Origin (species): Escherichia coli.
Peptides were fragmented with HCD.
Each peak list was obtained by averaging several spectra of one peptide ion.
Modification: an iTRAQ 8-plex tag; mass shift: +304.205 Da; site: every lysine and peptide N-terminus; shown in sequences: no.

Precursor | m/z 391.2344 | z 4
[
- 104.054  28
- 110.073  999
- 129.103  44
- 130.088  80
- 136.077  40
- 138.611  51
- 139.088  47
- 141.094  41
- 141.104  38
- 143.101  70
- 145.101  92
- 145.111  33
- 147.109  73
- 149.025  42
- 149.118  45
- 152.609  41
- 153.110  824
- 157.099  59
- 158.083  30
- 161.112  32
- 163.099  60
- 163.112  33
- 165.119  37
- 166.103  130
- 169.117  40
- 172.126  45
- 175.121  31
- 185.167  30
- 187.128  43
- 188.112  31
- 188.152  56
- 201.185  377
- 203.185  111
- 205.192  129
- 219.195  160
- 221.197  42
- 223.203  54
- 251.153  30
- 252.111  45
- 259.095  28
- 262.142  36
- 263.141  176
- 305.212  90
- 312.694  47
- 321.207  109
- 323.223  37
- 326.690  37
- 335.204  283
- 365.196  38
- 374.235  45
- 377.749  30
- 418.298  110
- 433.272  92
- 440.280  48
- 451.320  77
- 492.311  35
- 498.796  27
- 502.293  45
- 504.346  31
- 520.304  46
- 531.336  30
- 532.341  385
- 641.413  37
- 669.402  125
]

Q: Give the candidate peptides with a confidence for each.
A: LNHLVDDK (0.99)

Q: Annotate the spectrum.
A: 110.073 is immonium H | 305.212 is whole tag | 326.690 is b(3)-NH3++ | 335.204 is b(3)++ | 365.196 is NHL internal | 418.298 is b(1) | 451.320 is y(1) | 498.796 is b(6)++ | 504.346 is a(2) | 532.341 is b(2) | 669.402 is b(3)

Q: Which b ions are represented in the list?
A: b1, b2, b3 and b6.

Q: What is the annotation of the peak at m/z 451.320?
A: What appears at m/z 451.320 is y(1), namely the last residue (K), charge 1+.

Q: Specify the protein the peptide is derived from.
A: DNA-directed RNA polymerase subunit beta (rpoB, P0A8V2), residues 1235 to 1242.

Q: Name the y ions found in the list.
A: y1.